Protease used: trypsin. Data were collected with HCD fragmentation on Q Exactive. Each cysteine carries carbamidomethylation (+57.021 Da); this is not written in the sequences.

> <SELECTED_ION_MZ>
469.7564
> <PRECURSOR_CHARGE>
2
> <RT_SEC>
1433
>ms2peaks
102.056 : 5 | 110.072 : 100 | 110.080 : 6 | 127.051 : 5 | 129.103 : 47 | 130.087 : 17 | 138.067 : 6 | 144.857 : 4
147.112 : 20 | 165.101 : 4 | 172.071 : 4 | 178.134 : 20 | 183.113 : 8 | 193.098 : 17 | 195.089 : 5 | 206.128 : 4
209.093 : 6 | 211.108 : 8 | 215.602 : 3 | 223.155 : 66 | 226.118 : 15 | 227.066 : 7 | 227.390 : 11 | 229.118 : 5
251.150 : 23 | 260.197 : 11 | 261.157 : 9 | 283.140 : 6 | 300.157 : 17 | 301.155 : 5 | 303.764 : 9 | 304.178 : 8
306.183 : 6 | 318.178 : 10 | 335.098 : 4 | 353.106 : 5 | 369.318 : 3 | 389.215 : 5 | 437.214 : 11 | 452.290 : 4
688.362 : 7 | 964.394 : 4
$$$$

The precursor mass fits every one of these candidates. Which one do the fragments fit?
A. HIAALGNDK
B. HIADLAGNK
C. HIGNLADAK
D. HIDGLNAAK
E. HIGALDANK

B - HIADLAGNK. Matched b and y fragment ions: 3 for A, 7 for B, 3 for C, 3 for D and 4 for E.

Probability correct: 0.99
Marked peaks:
  110.072 imm H
  129.103 y1-H2O+
  130.087 y1-NH3+
  147.112 y1+
  172.071 int GN
  223.155 a2+
  229.118 int DL
  251.150 b2+
  261.157 y2+
  300.157 y6-H2O++
  301.155 y3-NH3+
  304.178 b3-H2O+
  318.178 y3+
  389.215 y4+
  437.214 b4+
  688.362 y7+